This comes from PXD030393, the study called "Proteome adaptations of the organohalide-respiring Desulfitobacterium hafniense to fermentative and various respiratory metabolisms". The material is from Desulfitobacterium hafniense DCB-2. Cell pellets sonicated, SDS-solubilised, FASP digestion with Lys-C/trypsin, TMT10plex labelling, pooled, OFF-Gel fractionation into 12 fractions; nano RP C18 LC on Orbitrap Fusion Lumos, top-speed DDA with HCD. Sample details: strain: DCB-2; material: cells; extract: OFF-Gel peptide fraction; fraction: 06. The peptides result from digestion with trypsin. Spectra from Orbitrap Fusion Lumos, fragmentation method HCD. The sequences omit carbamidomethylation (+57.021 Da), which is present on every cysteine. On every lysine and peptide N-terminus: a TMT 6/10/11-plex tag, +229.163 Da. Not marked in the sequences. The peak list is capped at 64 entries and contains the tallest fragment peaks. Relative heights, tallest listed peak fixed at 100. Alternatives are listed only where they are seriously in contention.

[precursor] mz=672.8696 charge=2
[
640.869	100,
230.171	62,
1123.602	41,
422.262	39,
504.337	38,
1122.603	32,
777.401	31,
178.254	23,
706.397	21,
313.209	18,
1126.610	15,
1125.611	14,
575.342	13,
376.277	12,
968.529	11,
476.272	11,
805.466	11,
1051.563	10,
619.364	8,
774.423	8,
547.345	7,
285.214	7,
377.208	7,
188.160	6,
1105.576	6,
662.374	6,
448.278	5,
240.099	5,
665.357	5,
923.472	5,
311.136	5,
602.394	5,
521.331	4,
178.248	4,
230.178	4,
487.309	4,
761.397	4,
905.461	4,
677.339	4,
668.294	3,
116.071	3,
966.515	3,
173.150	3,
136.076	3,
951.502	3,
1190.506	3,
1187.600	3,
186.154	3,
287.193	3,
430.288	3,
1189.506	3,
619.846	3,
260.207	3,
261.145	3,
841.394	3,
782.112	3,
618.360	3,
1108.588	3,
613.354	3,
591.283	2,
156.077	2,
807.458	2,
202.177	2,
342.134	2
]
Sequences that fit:
#1 M[Oxidation]YVSDQK: 99%
Calculated mass: 1343.7161 Da
Bonds covered: 6 of 6
Protein: DUF2232 domain-containing protein (Dhaf_4932, B8G0J0)
Position in protein: 1-7
Species: Desulfitobacterium hafniense
Measured neutral mass: 1343.725 Da
Order taken from the database: none
Fragment assignments:
[
640.869	100 <p-64^2>,
230.171	62 <tag ion>,
1123.602	41 <unassigned>,
422.262	39 <unassigned>,
504.337	38 <y2>,
1122.603	32 <unassigned>,
777.401	31 <b5-64>,
178.254	23 <unassigned>,
706.397	21 <y4>,
313.209	18 <unassigned>,
1126.610	15 <unassigned>,
1125.611	14 <unassigned>,
575.342	13 <b3-64>,
376.277	12 <y1>,
968.529	11 <y6>,
476.272	11 <b2-64>,
805.466	11 <y5>,
1051.563	10 <unassigned>,
619.364	8 <y3>,
774.423	8 <unassigned>,
547.345	7 <unassigned>,
285.214	7 <unassigned>,
377.208	7 <b1>,
188.160	6 <unassigned>,
1105.576	6 <unassigned>,
662.374	6 <b4-64>,
448.278	5 <unassigned>,
240.099	5 <unassigned>,
665.357	5 <unassigned>,
923.472	5 <unassigned>,
311.136	5 <unassigned>,
602.394	5 <unassigned>,
521.331	4 <unassigned>,
178.248	4 <unassigned>,
230.178	4 <unassigned>,
487.309	4 <y2-17>,
761.397	4 <unassigned>,
905.461	4 <b6-64>,
677.339	4 <unassigned>,
668.294	3 <unassigned>,
116.071	3 <unassigned>,
966.515	3 <unassigned>,
173.150	3 <unassigned>,
136.076	3 <imm. Y>,
951.502	3 <y6-17>,
1190.506	3 <unassigned>,
1187.600	3 <unassigned>,
186.154	3 <unassigned>,
287.193	3 <unassigned>,
430.288	3 <unassigned>,
1189.506	3 <unassigned>,
619.846	3 <unassigned>,
260.207	3 <unassigned>,
261.145	3 <unassigned>,
841.394	3 <b5>,
782.112	3 <unassigned>,
618.360	3 <unassigned>,
1108.588	3 <unassigned>,
613.354	3 <unassigned>,
591.283	2 <unassigned>,
156.077	2 <unassigned>,
807.458	2 <unassigned>,
202.177	2 <unassigned>,
342.134	2 <unassigned>
]